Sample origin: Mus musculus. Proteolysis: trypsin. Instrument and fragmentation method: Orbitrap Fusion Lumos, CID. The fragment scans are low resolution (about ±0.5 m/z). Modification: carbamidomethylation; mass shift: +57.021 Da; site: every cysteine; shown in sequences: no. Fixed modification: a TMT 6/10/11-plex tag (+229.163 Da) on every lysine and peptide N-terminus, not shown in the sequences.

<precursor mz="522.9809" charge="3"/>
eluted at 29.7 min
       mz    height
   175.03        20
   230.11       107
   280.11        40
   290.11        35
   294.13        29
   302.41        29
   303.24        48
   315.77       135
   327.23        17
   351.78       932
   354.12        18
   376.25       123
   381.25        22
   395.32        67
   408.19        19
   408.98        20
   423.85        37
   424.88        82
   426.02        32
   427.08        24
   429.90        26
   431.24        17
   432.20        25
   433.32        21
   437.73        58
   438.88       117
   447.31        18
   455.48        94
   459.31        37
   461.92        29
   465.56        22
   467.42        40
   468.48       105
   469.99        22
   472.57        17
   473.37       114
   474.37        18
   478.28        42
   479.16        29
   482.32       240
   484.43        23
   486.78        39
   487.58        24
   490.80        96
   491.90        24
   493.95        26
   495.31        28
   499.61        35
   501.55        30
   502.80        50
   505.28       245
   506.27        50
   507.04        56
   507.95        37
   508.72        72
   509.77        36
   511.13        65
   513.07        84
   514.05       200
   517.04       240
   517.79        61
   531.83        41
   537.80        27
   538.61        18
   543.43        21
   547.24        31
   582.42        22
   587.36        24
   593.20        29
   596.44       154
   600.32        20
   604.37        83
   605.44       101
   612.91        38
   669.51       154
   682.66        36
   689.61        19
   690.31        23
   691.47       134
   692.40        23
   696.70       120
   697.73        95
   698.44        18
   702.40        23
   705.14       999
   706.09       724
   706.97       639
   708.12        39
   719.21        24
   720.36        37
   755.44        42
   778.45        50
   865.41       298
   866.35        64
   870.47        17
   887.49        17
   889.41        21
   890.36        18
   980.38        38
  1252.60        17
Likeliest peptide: KDSSSVEK
Probability: 99%
PTMs: only the fixed ones
Elemental formula: C59[13C]12H122N13[15N]3O22
Theoretical neutral mass: 1565.9233 Da
Precursor mass error: -1.6 ppm
From protein: Heterogeneous nuclear ribonucleoprotein A/B (Hnrnpab, Q99020)
Location: 124-131
Protein's organism: Mus musculus
Cleavage: one end was not made by the enzyme
Stretches of unproven order: none
Ions assigned:
b2^2+	351.78
y1	376.25
b4^2+	438.88
b5-H2O^2+	473.37
b5^2+	482.32
y7^2+	490.80
y2	505.28
y2 isotope	506.27
p-H2O^3+	517.04
b6^2+	531.83
b7^2+	596.44
y3	604.37
y4	691.47
y4 isotope	692.40
b2	702.40
y5	778.45
y6	865.41
y6 isotope	866.35